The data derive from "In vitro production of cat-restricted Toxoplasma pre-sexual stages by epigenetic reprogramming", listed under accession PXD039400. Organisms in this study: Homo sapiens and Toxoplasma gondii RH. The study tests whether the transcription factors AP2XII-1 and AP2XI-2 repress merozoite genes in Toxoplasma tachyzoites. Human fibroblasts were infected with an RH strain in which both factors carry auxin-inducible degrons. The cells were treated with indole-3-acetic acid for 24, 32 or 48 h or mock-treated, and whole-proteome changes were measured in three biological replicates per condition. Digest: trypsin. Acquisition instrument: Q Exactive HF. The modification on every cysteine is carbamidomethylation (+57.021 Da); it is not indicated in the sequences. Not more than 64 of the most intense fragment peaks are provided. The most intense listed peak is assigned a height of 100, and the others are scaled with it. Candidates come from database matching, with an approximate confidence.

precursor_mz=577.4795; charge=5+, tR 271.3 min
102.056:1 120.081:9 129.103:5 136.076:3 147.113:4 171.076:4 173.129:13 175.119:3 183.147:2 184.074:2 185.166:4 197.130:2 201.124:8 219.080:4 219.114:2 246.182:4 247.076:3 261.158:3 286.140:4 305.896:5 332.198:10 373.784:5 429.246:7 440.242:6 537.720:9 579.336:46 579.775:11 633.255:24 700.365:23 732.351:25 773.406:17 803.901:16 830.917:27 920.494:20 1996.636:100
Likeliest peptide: DMTDLGVVSLEMETHQIFHLM[Oxidation]HQR
Reliability: 45%
Could also be: DMTDLGVVSLEM[Oxidation]ETHQIFHLMHQR (10%)
The peaks do not settle the modification site.
Marked peaks (first sequence):
102.056 1 imm(E)
120.081 9 imm(F)
129.103 5 n/a
136.076 3 n/a
147.113 4 n/a
171.076 4 n/a
173.129 13 n/a
175.119 3 y1
183.147 2 n/a
184.074 2 n/a
185.166 4 n/a
197.130 2 n/a
201.124 8 n/a
219.080 4 a2
219.114 2 n/a
246.182 4 n/a
247.076 3 b2
261.158 3 n/a
286.140 4 n/a
305.896 5 n/a
332.198 10 n/a
373.784 5 n/a
429.246 7 n/a
440.242 6 y3
537.720 9 n/a
579.336 46 n/a
579.775 11 n/a
633.255 24 b6
700.365 23 y5
732.351 25 n/a
773.406 17 n/a
803.901 16 n/a
830.917 27 n/a
920.494 20 y7-CH4SO
1996.636 100 n/a